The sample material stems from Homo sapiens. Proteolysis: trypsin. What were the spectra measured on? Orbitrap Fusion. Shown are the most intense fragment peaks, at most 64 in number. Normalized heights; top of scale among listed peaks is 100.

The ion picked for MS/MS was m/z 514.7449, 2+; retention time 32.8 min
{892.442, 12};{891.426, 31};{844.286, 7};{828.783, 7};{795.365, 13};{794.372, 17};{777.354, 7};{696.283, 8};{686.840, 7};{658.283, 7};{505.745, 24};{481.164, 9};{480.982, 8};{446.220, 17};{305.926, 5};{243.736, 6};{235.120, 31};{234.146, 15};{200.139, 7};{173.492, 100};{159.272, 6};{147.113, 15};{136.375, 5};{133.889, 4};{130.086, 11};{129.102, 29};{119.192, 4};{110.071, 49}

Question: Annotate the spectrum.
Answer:
110.071: Imm-H
129.102: y1-H2O
130.086: y1-NH3
147.113: y1
234.146: y2
235.120: b2
446.220: y8 2+
505.745: precursor-H2O 2+
696.283: b6
777.354: y7-NH3
794.372: y7
891.426: y8

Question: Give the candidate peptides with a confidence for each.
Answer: HPSC(cm)VNVSK [99%]

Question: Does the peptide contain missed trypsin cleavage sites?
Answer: No.

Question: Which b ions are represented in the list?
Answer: b2 and b6.